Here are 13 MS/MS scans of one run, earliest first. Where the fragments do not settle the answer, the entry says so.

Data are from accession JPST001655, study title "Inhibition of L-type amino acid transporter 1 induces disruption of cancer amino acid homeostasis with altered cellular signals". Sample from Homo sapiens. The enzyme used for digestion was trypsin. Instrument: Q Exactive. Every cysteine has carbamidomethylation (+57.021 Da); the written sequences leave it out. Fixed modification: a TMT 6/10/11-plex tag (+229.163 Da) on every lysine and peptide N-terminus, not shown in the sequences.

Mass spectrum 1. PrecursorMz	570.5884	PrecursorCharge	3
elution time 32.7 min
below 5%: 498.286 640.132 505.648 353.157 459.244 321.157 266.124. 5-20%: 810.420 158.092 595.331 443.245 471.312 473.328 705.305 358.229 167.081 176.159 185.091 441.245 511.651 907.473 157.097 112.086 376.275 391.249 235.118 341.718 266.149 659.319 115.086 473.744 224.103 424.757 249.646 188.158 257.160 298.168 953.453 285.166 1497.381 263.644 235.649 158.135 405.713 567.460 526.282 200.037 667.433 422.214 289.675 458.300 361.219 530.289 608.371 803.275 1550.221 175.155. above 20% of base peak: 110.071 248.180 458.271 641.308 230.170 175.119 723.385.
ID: SGS[Phospho]M[Oxidation]DPSGAHPSVR
How sure: 55%
Next best: S[Phospho]GSM[Oxidation]DPSGAHPSVR (confidence 40%)
The site of the modification is ambiguous.
Organism: Homo sapiens
Neutral mass: 1708.743 Da
Matched peaks, assuming the first: imm. H = 110.071, imm. R-NH3 = 112.086, int PS-CO = 157.097, y1-NH3 = 158.092, int PS-H2O = 167.081, y1 = 175.119, int PS = 185.091, whole tag = 230.170, int HP = 235.118, y2-NH3 = 257.160, int GAH = 266.124, y5^2 = 298.168, int SGAH = 353.157, y3 = 361.219, y8^2 = 405.713, y4-NH3 = 441.245, b3-H3PO4 = 443.245, y4 = 458.271, y5 = 595.331, b5-H3PO4 = 705.305, y7 = 723.385, b5 = 803.275, y8 = 810.420, y9 = 907.473

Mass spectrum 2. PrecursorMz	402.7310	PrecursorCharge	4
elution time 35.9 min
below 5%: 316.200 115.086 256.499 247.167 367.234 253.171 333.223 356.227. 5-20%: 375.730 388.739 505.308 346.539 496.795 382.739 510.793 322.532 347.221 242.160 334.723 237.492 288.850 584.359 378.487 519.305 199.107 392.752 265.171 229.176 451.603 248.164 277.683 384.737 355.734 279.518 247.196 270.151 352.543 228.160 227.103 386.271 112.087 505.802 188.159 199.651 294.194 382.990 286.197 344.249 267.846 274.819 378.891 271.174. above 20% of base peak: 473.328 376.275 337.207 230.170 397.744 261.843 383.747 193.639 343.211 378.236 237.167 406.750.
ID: RVS[Phospho]RTPEPK
How sure: 90%
Next best: RVSRT[Phospho]PEPK (confidence 5%)
The site of the modification is ambiguous.
PTMs: phosphorylation on S3
Share of listed intensity explained: 37%
Cleavages seen: 4 of 8
Organism: Homo sapiens
Neutral mass: 1606.895 Da
Matched peaks, assuming the first: imm. R-NH3 = 112.087, b1^2 = 193.639, whole tag = 230.170, y2^2 = 237.167, b4^3 = 270.151, b3-H3PO4^2 = 277.683, b4-H3PO4^2 = 355.734, y1 = 376.275, parent-H3PO4^4 = 378.236, parent-H3PO4^4 13C = 378.487, b1 = 386.271, y2 = 473.328, b7-H3PO4^2 = 519.305, y3-H2O = 584.359

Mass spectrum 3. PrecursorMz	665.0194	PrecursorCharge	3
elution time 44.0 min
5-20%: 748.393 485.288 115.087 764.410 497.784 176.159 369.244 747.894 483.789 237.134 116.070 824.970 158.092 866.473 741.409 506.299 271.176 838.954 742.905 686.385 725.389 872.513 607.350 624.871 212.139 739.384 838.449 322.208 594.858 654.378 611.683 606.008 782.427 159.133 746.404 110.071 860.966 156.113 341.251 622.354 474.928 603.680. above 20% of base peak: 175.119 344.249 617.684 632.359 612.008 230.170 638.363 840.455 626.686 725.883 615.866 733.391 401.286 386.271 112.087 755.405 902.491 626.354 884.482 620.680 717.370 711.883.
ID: RPTSSPRPTSS[Phospho]ELLR
How sure: 35%
Next best: RPTSSPRPTS[Phospho]SELLR (confidence 35%); RPTSSPRPT[Phospho]SSELLR (confidence 10%); RPTSS[Phospho]PRPTSSELLR (confidence 10%)
The site of the modification is ambiguous.
Organism: Homo sapiens
Neutral mass: 1992.036 Da
Matched peaks, assuming the first: imm. R-NH3 = 112.087, y1-NH3 = 158.092, y1 = 175.119, whole tag = 230.170, y2-NH3 = 271.176, b1 = 386.271, y3 = 401.286, b7-NH3^2 = 497.784, b7^2 = 506.299, parent-H3PO4^3 = 632.359, b4-NH3 = 654.378, y6-H3PO4 = 686.385, b5-NH3 = 741.409, b12-H3PO4^2 = 747.894, b12-H3PO4^2 13C = 748.393, y14-H3PO4^2 = 755.405, b6-NH3 = 838.449, b14-H3PO4^2 = 860.966, y8-H3PO4 = 884.482

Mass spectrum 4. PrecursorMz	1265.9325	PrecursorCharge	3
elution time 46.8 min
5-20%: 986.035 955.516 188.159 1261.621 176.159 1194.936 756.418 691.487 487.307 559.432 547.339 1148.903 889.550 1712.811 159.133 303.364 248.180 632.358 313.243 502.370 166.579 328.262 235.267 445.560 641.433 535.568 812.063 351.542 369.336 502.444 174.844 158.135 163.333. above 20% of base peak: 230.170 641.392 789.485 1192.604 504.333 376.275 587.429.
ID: KSDGACDS[Phospho]PS[Phospho]SDKENSSQIAQDHQK
How sure: 45%
Next best: KSDGACDS[Phospho]PSS[Phospho]DKENSSQIAQDHQK (confidence 30%)
The site of the modification is ambiguous.
Neutral mass: 3794.776 Da
Matched peaks, assuming the first: whole tag = 230.170, y1 = 376.275, y2-NH3 = 487.307, y2 = 504.333, a1 = 559.432, b1 = 587.429, y3 = 641.392, y4 = 756.418, b3 = 789.485, y6 = 955.516, y13^2 = 986.035, b7 = 1192.604, b8-H3PO4 = 1261.621

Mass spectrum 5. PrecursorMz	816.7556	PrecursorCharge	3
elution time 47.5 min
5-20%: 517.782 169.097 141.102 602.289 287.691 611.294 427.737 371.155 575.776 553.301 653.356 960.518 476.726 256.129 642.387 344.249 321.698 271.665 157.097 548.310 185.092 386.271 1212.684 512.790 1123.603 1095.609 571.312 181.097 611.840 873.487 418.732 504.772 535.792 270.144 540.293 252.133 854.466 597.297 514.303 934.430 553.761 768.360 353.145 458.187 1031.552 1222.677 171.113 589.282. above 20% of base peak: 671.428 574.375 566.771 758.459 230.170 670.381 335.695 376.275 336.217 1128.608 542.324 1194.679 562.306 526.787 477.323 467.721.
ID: RSS[Phospho]QPSPTAVPASDSPPTK
How sure: 50%
Next best: RS[Phospho]SQPSPTAVPASDSPPTK (confidence 45%)
The site of the modification is ambiguous.
Organism: Homo sapiens
Neutral mass: 2447.245 Da
Matched peaks, assuming the first: int PA-CO = 141.102, int PS-CO = 157.097, int PA = 169.097, int AV = 171.113, int PS = 185.092, whole tag = 230.170, int PTA-H2O = 252.133, int PAS = 256.129, int PTA = 270.144, b3-H3PO4^2 = 271.665, y3^2 = 287.691, b4-H3PO4^2 = 335.695, y4^2 = 336.217, int PASD = 371.155, y1 = 376.275, b1 = 386.271, b6-H3PO4^2 = 427.737, int PASDS = 458.187, b6-H2O^2 = 467.721, b6^2 = 476.726, y2 = 477.323, b8-H3PO4^2 = 526.787, b3-H3PO4 = 542.324, int PSPTAV = 553.301, b9-H3PO4^2 = 562.306, b8-H2O^2 = 566.771, y3 = 574.375, b8^2 = 575.776, b9-H2O^2 = 602.289, b9^2 = 611.294, b10-H3PO4^2 = 611.840, b4-H3PO4 = 670.381, y4 = 671.428, y5 = 758.459, b4 = 768.360, b6-H3PO4 = 854.466, y6 = 873.487, b6-H2O = 934.430, y7 = 960.518, y8 = 1031.552, b9-H3PO4 = 1123.603, y9 = 1128.608, b10-H3PO4 = 1222.677

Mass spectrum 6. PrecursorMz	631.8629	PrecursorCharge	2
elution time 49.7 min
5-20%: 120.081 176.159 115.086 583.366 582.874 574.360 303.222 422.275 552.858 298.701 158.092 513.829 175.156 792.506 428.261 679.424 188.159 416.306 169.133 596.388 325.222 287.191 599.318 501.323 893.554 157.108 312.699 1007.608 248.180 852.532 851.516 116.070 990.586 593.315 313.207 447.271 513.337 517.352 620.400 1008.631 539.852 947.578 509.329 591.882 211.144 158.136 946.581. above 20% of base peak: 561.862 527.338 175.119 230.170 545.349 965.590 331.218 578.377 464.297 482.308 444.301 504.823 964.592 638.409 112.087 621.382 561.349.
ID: TLT[Phospho]PPLRR
How sure: 60%
Next best: T[Phospho]LTPPLRR (confidence 35%)
The site of the modification is ambiguous.
Organism: Homo sapiens
Neutral mass: 1261.711 Da
Matched peaks, assuming the first: imm. R-NH3 = 112.087, y1-H2O = 157.108, y1-NH3 = 158.092, y1 = 175.119, whole tag = 230.170, a1 = 303.222, y2-H2O = 313.207, b1 = 331.218, a2 = 416.306, b2 = 444.301, int PPLR = 464.297, b3-H3PO4 = 527.338, parent-H3PO4^2 = 582.874, y5-NH3 = 621.382, y5 = 638.409

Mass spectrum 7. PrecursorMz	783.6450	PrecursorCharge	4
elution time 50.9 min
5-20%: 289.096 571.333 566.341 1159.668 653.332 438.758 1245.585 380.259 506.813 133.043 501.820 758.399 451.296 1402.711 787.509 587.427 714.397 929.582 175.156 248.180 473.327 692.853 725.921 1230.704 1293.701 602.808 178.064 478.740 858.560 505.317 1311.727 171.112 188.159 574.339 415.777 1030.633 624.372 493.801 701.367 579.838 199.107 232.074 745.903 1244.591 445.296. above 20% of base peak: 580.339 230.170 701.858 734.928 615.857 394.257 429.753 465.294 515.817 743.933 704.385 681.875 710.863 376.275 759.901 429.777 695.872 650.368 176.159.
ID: KAEAATEACQLPTSSGDAGRES[Phospho]K
How sure: 95%
PTMs: phosphorylation on S22
Share of listed intensity explained: 62%
Cleavages seen: 11 of 22
Organism: Homo sapiens
Neutral mass: 3130.551 Da
Matched peaks: imm. C(cam) = 133.043, int PT-CO = 171.112, int PT = 199.107, whole tag = 230.170, int AC = 232.074, int CQ = 289.096, y1 = 376.275, b3^2 = 394.257, y6-H3PO4^2 = 429.753, b4^2 = 429.777, y2-H3PO4 = 445.296, b5^2 = 465.294, y6^2 = 478.740, b6-H2O^2 = 506.813, b6^2 = 515.817, b7-H2O^2 = 571.333, y3-H3PO4 = 574.339, b7^2 = 580.339, b1 = 587.427, y10-H3PO4^2 = 602.808, b8^2 = 615.857, y11-H3PO4^2 = 653.332, b9^2 = 695.872, y12-H3PO4^2 = 701.858, y13-H3PO4^2 = 758.399, b10^2 = 759.901, b3 = 787.509, b5 = 929.582, b6 = 1030.633, b7 = 1159.668, b8 = 1230.704, y12-H3PO4 = 1402.711

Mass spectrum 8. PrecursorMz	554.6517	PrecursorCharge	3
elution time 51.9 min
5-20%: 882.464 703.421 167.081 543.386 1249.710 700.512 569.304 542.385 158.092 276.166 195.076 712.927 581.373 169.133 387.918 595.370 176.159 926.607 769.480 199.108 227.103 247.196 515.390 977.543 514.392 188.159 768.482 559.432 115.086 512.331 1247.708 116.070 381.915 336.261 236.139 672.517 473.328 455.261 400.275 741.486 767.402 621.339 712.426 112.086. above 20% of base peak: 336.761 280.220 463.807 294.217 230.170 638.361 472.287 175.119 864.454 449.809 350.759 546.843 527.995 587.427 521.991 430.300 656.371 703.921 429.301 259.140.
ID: KIPEPS[Phospho]PVTR
How sure: 99%
PTMs: phosphorylation on S6
Share of listed intensity explained: 52%
Cleavages seen: 7 of 9
Organism: Homo sapiens
Neutral mass: 1660.933 Da
Matched peaks: imm. R-NH3 = 112.086, y1-NH3 = 158.092, y1 = 175.119, int PE-CO = 199.108, int PE = 227.103, whole tag = 230.170, y2-NH3 = 259.140, y2 = 276.166, b1^2 = 294.217, b2^2 = 350.759, y4-NH3 = 455.261, b4^2 = 463.807, y4 = 472.287, b5^2 = 512.331, parent-H3PO4^3 = 521.991, b6-H3PO4^2 = 546.843, a1 = 559.432, b1 = 587.427, b7-H3PO4^2 = 595.370, y6-H3PO4 = 638.361, a2 = 672.517, b2 = 700.512, y7-H3PO4 = 767.402, y8-H3PO4 = 864.454, b4 = 926.607, y9-H3PO4 = 977.543

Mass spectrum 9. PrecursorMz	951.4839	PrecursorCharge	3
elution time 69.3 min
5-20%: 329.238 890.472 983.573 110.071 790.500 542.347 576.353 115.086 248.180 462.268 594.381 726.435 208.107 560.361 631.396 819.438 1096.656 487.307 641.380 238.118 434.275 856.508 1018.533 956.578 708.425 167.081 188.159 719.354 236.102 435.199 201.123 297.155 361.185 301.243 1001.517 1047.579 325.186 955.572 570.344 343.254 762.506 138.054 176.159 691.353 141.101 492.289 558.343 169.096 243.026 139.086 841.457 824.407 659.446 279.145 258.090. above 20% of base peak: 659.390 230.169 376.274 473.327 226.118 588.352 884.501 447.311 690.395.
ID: LGSTAPQVLSTSS[Phospho]PAQQAENEAK
How sure: 55%
Next best: LGSTAPQVLS[Phospho]TSSPAQQAENEAK (confidence 20%); LGSTAPQVLSTS[Phospho]SPAQQAENEAK (confidence 15%); LGSTAPQVLST[Phospho]SSPAQQAENEAK (confidence 10%)
The site of the modification is ambiguous.
Organism: Homo sapiens
Neutral mass: 2851.430 Da
Matched peaks, assuming the first: int AP-CO = 141.101, int AP = 169.096, int LS = 201.123, int PQ = 226.118, whole tag = 230.169, int APQ = 297.155, int PQV = 325.186, b1 = 343.254, y1 = 376.274, y2 = 447.311, b3 = 487.307, y3-H2O = 558.343, a4 = 560.361, b4-H2O = 570.344, y3 = 576.353, b4 = 588.352, a5 = 631.396, b5-H2O = 641.380, b5 = 659.390, y4 = 690.395, y5 = 819.438, a7 = 856.508, b7 = 884.501, y6 = 890.472, a8 = 955.572, b8 = 983.573, y7 = 1018.533, b9 = 1096.656

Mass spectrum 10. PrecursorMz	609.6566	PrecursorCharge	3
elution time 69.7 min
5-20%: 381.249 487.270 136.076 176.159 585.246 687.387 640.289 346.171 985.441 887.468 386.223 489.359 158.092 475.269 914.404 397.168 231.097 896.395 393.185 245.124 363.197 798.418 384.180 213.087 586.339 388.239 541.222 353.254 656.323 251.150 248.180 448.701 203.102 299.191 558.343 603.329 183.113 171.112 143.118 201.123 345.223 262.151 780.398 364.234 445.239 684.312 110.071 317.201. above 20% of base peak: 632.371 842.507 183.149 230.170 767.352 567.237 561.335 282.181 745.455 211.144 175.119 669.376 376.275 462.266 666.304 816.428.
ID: SS[Phospho]TVTEAPIAVVTSR
How sure: 60%
Next best: S[Phospho]STVTEAPIAVVTSR (confidence 40%)
The site of the modification is ambiguous.
Organism: Homo sapiens
Neutral mass: 1825.948 Da
Matched peaks, assuming the first: int AV-CO = 143.118, y1-NH3 = 158.092, int AV = 171.112, y1 = 175.119, int TV-H2O = 183.113, int PI-CO = 183.149, int TV = 201.123, int TE-CO = 203.102, int PI = 211.144, int TE-H2O = 213.087, whole tag = 230.170, int TE = 231.097, y2-NH3 = 245.124, y2 = 262.151, int API = 282.181, b1 = 317.201, y3-NH3 = 346.171, y3 = 363.197, int PIAV = 381.249, b2-H3PO4 = 386.223, y4-NH3 = 445.239, y4 = 462.266, b3-H3PO4 = 487.270, y5 = 561.335, b3-H2O = 567.237, b3 = 585.246, b4-H3PO4 = 586.339, y6 = 632.371, a4 = 656.323, b4-H2O = 666.304, b4 = 684.312, b5-H3PO4 = 687.387, y7 = 745.455, b5-H2O = 767.352, b6-H3PO4 = 816.428, y8 = 842.507, b7-H3PO4 = 887.468, b6-H2O = 896.395, b6 = 914.404, b7 = 985.441

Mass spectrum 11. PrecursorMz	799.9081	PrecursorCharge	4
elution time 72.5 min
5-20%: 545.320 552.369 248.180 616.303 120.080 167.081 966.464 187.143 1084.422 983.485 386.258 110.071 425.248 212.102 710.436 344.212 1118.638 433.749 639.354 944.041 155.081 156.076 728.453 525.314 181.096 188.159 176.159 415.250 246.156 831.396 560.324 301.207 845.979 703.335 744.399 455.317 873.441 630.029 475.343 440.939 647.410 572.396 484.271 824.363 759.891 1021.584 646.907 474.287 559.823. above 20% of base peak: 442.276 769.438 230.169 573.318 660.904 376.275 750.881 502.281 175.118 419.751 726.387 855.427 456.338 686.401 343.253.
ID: ANSALT[Phospho]PPKPESGLTLQESNT[Phospho]PGLR
How sure: 98%
PTMs: phosphorylation on T6 and phosphorylation on T21
Share of listed intensity explained: 57%
Cleavages seen: 8 of 24
Organism: Homo sapiens
Neutral mass: 3195.603 Da
Matched peaks: int PG = 155.081, y1 = 175.118, whole tag = 230.169, b1 = 301.207, b2 = 415.250, y4-NH3 = 425.248, y4 = 442.276, int PK = 455.317, a3 = 474.287, b3-H2O = 484.271, b3 = 502.281, y5-H3PO4 = 525.314, a4 = 545.320, int PPK = 552.369, b4 = 573.318, y6-H3PO4 = 639.354, b9-H3PO4^2 = 660.904, b5 = 686.401, y7-H3PO4 = 726.387, b6-H3PO4 = 769.438, y7 = 824.363, b13-H3PO4^2 = 845.979, y8-H3PO4 = 855.427, y9-H3PO4 = 983.485

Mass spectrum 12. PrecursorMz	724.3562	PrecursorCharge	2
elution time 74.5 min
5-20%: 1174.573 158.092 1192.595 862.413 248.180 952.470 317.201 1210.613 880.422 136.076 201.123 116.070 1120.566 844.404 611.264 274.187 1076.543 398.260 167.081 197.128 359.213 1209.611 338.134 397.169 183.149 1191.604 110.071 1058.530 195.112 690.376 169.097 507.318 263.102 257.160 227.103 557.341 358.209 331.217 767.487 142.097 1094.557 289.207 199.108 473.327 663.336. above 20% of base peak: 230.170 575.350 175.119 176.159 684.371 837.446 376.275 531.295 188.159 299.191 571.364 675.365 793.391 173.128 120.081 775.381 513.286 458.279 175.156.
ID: S[Phospho]VDFDSLTVR
How sure: 99%
PTMs: phosphorylation on S1
Share of listed intensity explained: 45%
Cleavages seen: 7 of 9
Organism: Homo sapiens
Neutral mass: 1446.698 Da
Matched peaks: imm. F = 120.081, y1-NH3 = 158.092, y1 = 175.119, whole tag = 230.170, y2-NH3 = 257.160, y2 = 274.187, y3-NH3 = 358.209, b1 = 397.169, b2-H3PO4 = 398.260, b3-H3PO4 = 513.286, y5-H2O = 557.341, y5 = 575.350, b3 = 611.264, parent-H3PO4^2 = 675.365, y6 = 690.376, b5-H3PO4 = 775.381, y7 = 837.446, b6-H3PO4 = 862.413, y8 = 952.470, b8-H3PO4 = 1076.543

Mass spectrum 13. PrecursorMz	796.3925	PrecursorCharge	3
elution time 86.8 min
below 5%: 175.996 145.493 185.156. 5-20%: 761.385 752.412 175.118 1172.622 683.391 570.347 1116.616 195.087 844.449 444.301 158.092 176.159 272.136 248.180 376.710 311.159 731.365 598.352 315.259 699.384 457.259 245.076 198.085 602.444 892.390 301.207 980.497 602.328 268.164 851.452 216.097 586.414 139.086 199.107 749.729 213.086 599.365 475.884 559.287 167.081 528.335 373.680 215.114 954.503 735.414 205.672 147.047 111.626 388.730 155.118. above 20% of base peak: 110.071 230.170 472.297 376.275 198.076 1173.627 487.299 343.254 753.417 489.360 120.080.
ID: LEPNS[Phospho]PMHGGTLLEDVVGGR
How sure: 99%
PTMs: phosphorylation on S5
Share of listed intensity explained: 50%
Cleavages seen: 9 of 19
Organism: Homo sapiens
Neutral mass: 2386.156 Da
Matched peaks: imm. H = 110.071, y1-NH3 = 158.092, y1 = 175.118, int GGT-H2O = 198.085, y2-NH3 = 215.114, int GGT = 216.097, whole tag = 230.170, y3-NH3 = 272.136, a1 = 315.259, b1 = 343.254, a2 = 444.301, b2 = 472.297, y5 = 487.299, b8-H3PO4^2 = 559.287, y6 = 602.328, b4 = 683.391, y7 = 731.365, b5-H3PO4 = 752.412, y8 = 844.449, b7-H3PO4 = 980.497, y12 = 1172.622